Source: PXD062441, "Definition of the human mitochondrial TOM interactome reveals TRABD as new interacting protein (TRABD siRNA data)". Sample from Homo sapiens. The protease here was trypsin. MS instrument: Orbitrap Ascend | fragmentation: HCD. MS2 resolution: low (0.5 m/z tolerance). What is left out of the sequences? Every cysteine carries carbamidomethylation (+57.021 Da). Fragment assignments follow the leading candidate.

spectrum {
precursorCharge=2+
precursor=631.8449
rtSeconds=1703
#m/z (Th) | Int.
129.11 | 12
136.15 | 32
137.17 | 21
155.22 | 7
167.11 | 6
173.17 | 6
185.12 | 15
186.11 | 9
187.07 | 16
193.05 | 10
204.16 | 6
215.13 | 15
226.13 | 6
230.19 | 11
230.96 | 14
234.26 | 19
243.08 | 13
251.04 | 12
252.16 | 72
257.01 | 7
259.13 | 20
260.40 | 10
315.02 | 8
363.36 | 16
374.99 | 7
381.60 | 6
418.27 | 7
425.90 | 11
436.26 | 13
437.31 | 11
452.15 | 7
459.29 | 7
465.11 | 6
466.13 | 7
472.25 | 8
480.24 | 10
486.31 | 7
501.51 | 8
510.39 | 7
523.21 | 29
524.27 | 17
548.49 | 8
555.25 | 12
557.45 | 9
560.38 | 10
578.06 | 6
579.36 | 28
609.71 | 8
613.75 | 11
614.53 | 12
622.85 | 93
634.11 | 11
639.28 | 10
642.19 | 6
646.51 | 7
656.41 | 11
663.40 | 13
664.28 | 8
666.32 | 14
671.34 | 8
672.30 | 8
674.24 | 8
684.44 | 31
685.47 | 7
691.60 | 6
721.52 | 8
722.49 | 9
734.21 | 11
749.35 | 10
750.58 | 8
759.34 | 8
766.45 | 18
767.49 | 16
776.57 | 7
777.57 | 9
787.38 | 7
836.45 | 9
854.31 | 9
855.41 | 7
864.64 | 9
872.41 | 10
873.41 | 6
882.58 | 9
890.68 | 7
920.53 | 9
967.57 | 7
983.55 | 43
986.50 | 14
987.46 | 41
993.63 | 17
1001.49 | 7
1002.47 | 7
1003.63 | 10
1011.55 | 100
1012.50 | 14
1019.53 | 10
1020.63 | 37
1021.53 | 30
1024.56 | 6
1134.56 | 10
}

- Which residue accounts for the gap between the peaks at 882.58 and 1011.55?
  The peaks are 128.97 apart, matching glutamate (E) with residue mass 129.04.

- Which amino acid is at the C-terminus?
  Lysine, i.e. K.

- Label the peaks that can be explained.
  155.22 y1, 579.36 y5, 836.45 y7, 983.55 y8, 684.44 b5, 882.58 b7, 1011.55 b8, 234.26 y2-H2O, 666.32 b5-H2O, 993.63 b8-H2O, 656.41 a5, 252.16 y2 or a2, 622.85 precursor-H2O++, 685.47 b5 iso1, 1012.50 b8 iso1

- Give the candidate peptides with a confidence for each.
  - R(+10)IFQEPTEPK(+8) (prob. 99%)

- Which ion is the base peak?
  m/z 1011.55 is identified as b8, representing the first 8 residues (RIFQEPTE), charge 1+.